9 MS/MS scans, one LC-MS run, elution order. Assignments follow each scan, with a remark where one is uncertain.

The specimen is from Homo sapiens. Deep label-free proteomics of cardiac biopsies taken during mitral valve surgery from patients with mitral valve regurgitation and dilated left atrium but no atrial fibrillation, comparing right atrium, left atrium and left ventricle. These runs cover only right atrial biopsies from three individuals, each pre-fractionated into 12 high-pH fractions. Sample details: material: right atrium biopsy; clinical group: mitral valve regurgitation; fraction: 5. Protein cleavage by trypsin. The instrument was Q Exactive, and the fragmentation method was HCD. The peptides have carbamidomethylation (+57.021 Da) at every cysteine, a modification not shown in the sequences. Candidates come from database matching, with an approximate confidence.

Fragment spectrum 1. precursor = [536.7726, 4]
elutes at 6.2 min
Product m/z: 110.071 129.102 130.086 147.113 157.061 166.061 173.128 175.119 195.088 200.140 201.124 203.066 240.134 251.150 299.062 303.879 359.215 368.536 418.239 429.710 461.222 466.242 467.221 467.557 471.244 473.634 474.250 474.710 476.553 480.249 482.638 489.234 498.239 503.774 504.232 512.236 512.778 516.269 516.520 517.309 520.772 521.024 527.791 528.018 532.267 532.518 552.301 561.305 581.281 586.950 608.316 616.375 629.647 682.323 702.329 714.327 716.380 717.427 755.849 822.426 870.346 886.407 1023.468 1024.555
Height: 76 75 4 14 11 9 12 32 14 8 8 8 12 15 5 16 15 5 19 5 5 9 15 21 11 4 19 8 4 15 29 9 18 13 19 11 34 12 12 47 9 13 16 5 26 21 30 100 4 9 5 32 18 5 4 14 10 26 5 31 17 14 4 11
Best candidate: GSIKEM[Oxidation]SHHPP[Oxidation]GHTVVKDR
Confidence: 70%
Next best: anything else (30%)
Interpreted peaks: 110.071 = immonium H | 173.128 = int SI-CO | 175.119 = y1 | 195.088 = int GH | 201.124 = int SI | 240.134 = b3-H2O | 359.215 = y6²⁺ | 418.239 = y3 | 476.553 = b13³⁺ | 503.774 = y9-H2O²⁺ | 512.236 = b9²⁺ | 512.778 = y9²⁺ | 517.309 = y4 | 520.772 = prec-CH4SO⁴⁺ | 521.024 = prec-CH4SO⁴⁺ M+1 | 532.267 = prec-H2O⁴⁺ | 532.518 = prec-NH3⁴⁺ | 552.301 = y10-H2O²⁺ | 561.305 = y10²⁺ | 586.950 = y15³⁺ | 616.375 = y5 | 629.647 = y16³⁺ | 714.327 = b13²⁺ | 717.427 = y6 | 755.849 = b14-H2O²⁺ | 886.407 = b8 | 1023.468 = b9 | 1024.555 = y9

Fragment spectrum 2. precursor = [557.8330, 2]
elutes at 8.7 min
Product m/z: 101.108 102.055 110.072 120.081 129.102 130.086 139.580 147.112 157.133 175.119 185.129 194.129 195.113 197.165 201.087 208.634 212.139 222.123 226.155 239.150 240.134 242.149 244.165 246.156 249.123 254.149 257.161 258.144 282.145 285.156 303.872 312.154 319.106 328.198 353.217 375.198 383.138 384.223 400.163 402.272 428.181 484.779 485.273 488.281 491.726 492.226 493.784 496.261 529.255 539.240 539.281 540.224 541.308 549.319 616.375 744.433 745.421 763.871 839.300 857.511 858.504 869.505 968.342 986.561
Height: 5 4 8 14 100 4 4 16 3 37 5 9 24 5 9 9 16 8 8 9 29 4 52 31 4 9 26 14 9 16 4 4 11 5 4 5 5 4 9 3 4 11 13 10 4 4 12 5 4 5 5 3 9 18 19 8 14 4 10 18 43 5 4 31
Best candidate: KQIQ[Deamidated]KLEAR
Confidence: 50%
Next best: KQLQ[Deamidated]KLEAR (50%)
These differ only by I and L, which have the same mass.
Interpreted peaks, assuming the first: 101.108 = a1 | 102.055 = immonium E | 175.119 = y1 | 201.087 = int EA | 239.150 = b2-H2O | 240.134 = b2-NH3 | 242.149 = int QI | 246.156 = y2 | 257.161 = b2 | 258.144 = int Q[Deamidated]K | 353.217 = b3-NH3 | 375.198 = y3 | 484.779 = y8-H2O²⁺ | 485.273 = y8-NH3²⁺ | 488.281 = y4 | 493.784 = y8²⁺ | 549.319 = prec-NH3²⁺ | 616.375 = y5 | 745.421 = y6 | 858.504 = y7 | 869.505 = b7 | 986.561 = y8

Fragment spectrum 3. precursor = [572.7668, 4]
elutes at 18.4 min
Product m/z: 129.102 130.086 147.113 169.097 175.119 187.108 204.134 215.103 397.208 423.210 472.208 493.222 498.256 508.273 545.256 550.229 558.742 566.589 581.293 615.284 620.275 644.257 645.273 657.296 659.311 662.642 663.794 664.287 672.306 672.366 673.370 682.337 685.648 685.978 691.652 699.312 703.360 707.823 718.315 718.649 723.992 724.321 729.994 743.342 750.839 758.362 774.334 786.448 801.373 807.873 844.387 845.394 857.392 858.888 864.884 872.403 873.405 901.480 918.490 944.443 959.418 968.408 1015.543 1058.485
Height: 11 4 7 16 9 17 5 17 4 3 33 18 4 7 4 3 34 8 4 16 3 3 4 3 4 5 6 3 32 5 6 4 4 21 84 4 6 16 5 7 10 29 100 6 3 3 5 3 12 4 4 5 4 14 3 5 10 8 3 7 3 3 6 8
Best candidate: VDSTRDQAANLMANRGDHCR at M+1
Confidence: 99%
Bond coverage: 13 of 19; Protein: Dystrophin (DMD, P11532); Organism: Homo sapiens
Interpreted peaks: 175.119 = y1 | 187.108 = a2 | 215.103 = b2 | 472.208 = y3 | 493.222 = y8²⁺ | 550.229 = y9-NH3²⁺ | 558.742 = y9²⁺ | 615.284 = y10²⁺ | 644.257 = y5 | 662.642 = y17³⁺ | 663.794 = y11-NH3²⁺ | 672.306 = y11²⁺ | 691.652 = y18³⁺ | 699.312 = y12-NH3²⁺ | 707.823 = y12²⁺ | 729.994 = y19³⁺ | 743.342 = y13²⁺ | 864.884 = y15²⁺ | 873.405 = b8 | 944.443 = b9 | 968.408 = y8-NH3 | 1058.485 = b10

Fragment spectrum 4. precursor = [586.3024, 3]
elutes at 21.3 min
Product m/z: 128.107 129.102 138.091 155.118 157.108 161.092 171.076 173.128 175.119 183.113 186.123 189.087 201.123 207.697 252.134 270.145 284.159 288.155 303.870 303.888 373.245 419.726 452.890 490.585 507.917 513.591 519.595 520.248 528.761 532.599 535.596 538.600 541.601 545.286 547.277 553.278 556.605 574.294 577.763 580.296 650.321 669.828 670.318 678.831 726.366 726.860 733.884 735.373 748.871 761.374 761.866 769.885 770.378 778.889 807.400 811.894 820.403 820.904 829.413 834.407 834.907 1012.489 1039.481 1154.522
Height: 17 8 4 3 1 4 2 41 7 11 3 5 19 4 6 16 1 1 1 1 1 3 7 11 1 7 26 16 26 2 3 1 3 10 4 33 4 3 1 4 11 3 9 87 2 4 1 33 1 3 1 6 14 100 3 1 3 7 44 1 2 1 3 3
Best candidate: VTSLGKDW[Dioxidation]HRPCLR
Confidence: 90%
Bond coverage: 9 of 13; Protein: Cysteine-rich protein 2 (CRIP2, P52943); Organism: Homo sapiens
Interpreted peaks: 157.108 = y1-H2O | 161.092 = int TS-CO | 171.076 = int TS-H2O | 173.128 = a2 | 175.119 = y1 | 183.113 = b2-H2O | 186.123 = int GK | 189.087 = int TS | 201.123 = b2 | 270.145 = b3-H2O | 288.155 = b3 | 419.726 = y6²⁺ | 490.585 = y11³⁺ | 519.595 = y12³⁺ | 520.248 = b9-NH3²⁺ | 528.761 = b9²⁺ | 545.286 = y4 | 553.278 = y13³⁺ | 577.763 = y8-NH3²⁺ | 580.296 = prec-H2O³⁺ | 650.321 = y9²⁺ | 669.828 = y10-H2O²⁺ | 670.318 = y10-NH3²⁺ | 678.831 = y10²⁺ | 726.366 = y11-H2O²⁺ | 726.860 = y11-NH3²⁺ | 735.373 = y11²⁺ | 769.885 = y12-H2O²⁺ | 770.378 = y12-NH3²⁺ | 778.889 = y12²⁺ | 820.403 = y13-H2O²⁺ | 820.904 = y13-NH3²⁺ | 829.413 = y13²⁺ | 1039.481 = b9-NH3 | 1154.522 = y8-NH3

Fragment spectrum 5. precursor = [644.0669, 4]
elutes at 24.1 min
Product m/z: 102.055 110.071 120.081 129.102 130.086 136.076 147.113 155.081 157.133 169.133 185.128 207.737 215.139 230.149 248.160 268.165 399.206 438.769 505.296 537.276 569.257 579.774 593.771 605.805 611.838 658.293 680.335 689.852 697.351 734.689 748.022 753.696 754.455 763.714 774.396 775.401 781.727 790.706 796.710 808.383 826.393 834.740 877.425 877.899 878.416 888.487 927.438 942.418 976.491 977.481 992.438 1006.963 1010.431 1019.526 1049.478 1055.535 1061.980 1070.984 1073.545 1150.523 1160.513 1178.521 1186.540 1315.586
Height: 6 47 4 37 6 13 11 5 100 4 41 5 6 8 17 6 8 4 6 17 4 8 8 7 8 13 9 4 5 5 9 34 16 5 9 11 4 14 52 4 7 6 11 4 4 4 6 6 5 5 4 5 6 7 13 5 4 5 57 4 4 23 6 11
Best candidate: ALEGYADRGNFPAHPVNEEKETK at M+1
Confidence: 98%
Bond coverage: 12 of 22; Protein: Isoform 4 of Microtubule-associated protein 4 (MAP4, P27816-4); Organism: Homo sapiens
Interpreted peaks: 102.055 = immonium E | 110.071 = immonium H | 120.081 = immonium F | 129.102 = y1-H2O | 130.086 = y1-NH3 | 136.076 = immonium Y | 147.113 = y1 | 157.133 = a2 | 185.128 = b2 | 230.149 = y2-H2O | 248.160 = y2 | 505.296 = y4 | 537.276 = y9²⁺ | 569.257 = int PVNEE | 605.805 = y10²⁺ | 680.335 = y18³⁺ | 689.852 = y12²⁺ | 697.351 = int PVNEEK | 734.689 = y19³⁺ | 753.696 = y20³⁺ | 796.710 = y21³⁺ | 877.425 = y7 | 976.491 = y8 | 1055.535 = y9-H2O | 1073.545 = y9

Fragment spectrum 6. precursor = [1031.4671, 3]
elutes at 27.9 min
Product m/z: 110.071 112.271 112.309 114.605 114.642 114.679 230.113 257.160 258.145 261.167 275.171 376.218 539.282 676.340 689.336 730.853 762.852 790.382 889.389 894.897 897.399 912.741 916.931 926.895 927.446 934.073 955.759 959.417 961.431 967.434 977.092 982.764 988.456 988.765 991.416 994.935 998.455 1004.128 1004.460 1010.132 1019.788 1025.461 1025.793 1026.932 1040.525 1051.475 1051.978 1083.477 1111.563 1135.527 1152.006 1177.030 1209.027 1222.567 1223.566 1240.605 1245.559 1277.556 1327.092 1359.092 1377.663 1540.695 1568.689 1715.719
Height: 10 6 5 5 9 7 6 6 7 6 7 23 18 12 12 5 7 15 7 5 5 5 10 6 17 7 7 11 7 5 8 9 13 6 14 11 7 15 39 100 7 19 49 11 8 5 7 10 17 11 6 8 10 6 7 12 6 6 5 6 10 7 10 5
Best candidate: SRW[Dioxidation]QQGNVFSCSVM[Oxidation]HEALHNHYTQK
Confidence: 80%
Next best: anything else (20%)
Interpreted peaks: 110.071 = immonium H | 230.113 = int TQ | 257.160 = y2-H2O | 258.145 = y2-NH3 | 275.171 = y2 | 376.218 = y3 | 539.282 = y4 | 676.340 = y5 | 689.336 = y11²⁺ | 730.853 = y12-CH4SO²⁺ | 762.852 = y12²⁺ | 790.382 = y6 | 889.389 = b7 | 926.895 = b15²⁺ | 927.446 = y7 | 988.456 = b8 | 991.416 = b16²⁺ | 1010.132 = prec-CH4SO³⁺ | 1025.461 = prec-H2O³⁺ | 1025.793 = prec-NH3³⁺ | 1026.932 = b17²⁺ | 1040.525 = y8 | 1083.477 = b18²⁺ | 1111.563 = y9 | 1135.527 = b9 | 1152.006 = b19²⁺ | 1209.027 = b20²⁺ | 1222.567 = b10 | 1223.566 = b10 M+1 | 1240.605 = y10 | 1277.556 = b21²⁺ | 1359.092 = b22²⁺ | 1377.663 = y11 | 1540.695 = a13 | 1568.689 = b13 | 1715.719 = b14

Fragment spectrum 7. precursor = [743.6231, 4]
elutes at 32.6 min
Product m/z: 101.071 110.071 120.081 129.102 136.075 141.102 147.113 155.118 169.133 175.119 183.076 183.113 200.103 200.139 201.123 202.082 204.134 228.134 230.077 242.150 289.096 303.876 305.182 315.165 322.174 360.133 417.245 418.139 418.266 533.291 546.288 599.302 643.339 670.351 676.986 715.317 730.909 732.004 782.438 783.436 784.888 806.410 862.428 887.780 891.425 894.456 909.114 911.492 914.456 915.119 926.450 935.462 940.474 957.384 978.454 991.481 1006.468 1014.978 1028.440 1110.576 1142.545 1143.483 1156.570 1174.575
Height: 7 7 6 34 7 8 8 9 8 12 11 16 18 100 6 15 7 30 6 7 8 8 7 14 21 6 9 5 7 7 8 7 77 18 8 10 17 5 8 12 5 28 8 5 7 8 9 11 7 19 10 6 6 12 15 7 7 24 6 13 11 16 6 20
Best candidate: NISNLQYKEQNYKATPVSM[Oxidation]TPEIER at M+2
Confidence: 90%
Bond coverage: 10 of 24; Protein: Nebulette (NEBL, O76041); Organism: Homo sapiens
Interpreted peaks: 101.071 = immonium Q | 136.075 = immonium Y | 175.119 = y1 | 183.113 = int IS-H2O | 200.139 = a2 | 201.123 = int IS | 202.082 = int SN | 228.134 = b2 | 242.150 = int LQ | 315.165 = b3 | 322.174 = y5²⁺ | 417.245 = y3 | 546.288 = y4 | 599.302 = b15³⁺ | 643.339 = y5 | 670.351 = b6 | 891.425 = y7 | 914.456 = y8-CH4SO | 978.454 = y8 | 1110.576 = y10-CH4SO | 1156.570 = y10-H2O | 1174.575 = y10

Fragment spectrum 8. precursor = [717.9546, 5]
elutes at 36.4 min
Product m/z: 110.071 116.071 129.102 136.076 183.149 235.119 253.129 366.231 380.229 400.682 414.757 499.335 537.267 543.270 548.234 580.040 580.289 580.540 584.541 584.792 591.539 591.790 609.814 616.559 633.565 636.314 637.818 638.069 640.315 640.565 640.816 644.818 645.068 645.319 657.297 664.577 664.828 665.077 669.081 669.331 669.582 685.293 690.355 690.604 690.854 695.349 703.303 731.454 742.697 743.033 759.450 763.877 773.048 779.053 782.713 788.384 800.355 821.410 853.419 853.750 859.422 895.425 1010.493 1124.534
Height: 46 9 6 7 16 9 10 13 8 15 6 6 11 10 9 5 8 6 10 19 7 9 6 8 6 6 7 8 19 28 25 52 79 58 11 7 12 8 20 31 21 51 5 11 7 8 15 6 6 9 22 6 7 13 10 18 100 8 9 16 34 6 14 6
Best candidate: IRTKPYPW[Trp->Kynurenin]GDGNHTLFHNSHVNPLPTGYEHP
Confidence: 35%
Next best: anything else (65%)
Interpreted peaks: 110.071 = immonium H | 116.071 = y1 | 136.076 = immonium Y | 235.119 = y2-H2O | 253.129 = y2 | 380.229 = b6²⁺ | 400.682 = y7²⁺ | 499.335 = b4 | 543.270 = b14³⁺ | 548.234 = int PTGYE | 609.814 = b10²⁺ | 685.293 = y6-H2O | 695.349 = b12²⁺ | 703.303 = y6 | 731.454 = a6 | 742.697 = b19³⁺ | 743.033 = b19³⁺ M+1 | 759.450 = b6 | 763.877 = b13²⁺ | 788.384 = b20³⁺ | 800.355 = y7 | 821.410 = b21³⁺ | 859.422 = b22³⁺ | 895.425 = y8-H2O | 1010.493 = y9 | 1124.534 = y10

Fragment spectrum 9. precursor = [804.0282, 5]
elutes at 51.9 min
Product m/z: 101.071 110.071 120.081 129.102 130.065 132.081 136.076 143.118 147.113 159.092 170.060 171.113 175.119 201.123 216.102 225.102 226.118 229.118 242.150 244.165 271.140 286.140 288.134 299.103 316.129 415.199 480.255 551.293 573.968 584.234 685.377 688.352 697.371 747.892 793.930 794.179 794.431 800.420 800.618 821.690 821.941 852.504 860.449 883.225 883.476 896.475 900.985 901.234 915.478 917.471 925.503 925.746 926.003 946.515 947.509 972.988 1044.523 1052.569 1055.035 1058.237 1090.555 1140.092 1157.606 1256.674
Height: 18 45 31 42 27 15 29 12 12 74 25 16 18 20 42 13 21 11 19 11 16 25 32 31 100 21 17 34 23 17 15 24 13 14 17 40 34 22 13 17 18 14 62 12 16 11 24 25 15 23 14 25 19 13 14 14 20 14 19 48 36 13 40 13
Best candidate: WEVADLQPQLKIDKAVAFQNPQTHVIENLHAAAYR at M+2
Confidence: 98%
Bond coverage: 18 of 34; Protein: Cytochrome b-c1 complex subunit 2, mitochondrial (UQCRC2, P22695); Organism: Homo sapiens
Interpreted peaks: 101.071 = immonium Q | 110.071 = immonium H | 120.081 = immonium F | 136.076 = immonium Y | 143.118 = int VA-CO | 159.092 = immonium W | 171.113 = int VA | 175.119 = y1 | 201.123 = int EV-CO | 226.118 = int QP | 229.118 = int EV | 242.150 = int LQ | 286.140 = int VAD | 288.134 = a2 | 316.129 = b2 | 415.199 = b3 | 480.255 = y4 | 551.293 = y5 | 573.968 = y15³⁺ | 688.352 = y6 | 697.371 = y12²⁺ | 747.892 = y13²⁺ | 860.449 = y15²⁺ | 915.478 = y8 | 917.471 = y16²⁺ | 972.988 = y17-NH3²⁺ | 1044.523 = y9 | 1055.035 = y18²⁺ | 1058.237 = y28³⁺ | 1090.555 = y19²⁺ | 1140.092 = y20²⁺ | 1157.606 = y10 | 1256.674 = y11